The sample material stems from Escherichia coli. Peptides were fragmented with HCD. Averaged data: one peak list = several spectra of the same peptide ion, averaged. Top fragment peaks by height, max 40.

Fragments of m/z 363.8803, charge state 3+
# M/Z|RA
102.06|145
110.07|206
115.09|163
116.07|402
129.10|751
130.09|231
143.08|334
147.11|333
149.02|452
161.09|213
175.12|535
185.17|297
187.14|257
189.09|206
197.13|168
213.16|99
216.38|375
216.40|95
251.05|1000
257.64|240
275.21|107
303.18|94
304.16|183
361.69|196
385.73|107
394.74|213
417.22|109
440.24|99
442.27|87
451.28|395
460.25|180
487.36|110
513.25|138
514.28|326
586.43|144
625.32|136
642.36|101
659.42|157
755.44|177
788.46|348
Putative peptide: STIEERVKK, 99%
Modified residues: none | Matched intensity: 33% | Protein: Acyl carrier protein (acpP, P0A6A8) | Species: Escherichia coli | Stretches of unproven order: S1-T2, E5-V7
Fragment ions: y1 147.11 | y2 275.21 | y5 659.42 | y6 788.46 | y6^2+ 394.74 | y7^2+ 451.28 | b2 189.09 | y1-H2O 129.10 | y1-NH3 130.09 | y6-H2O^2+ 385.73 | y7-H2O^2+ 442.27 | a2 161.09 | imm E 102.06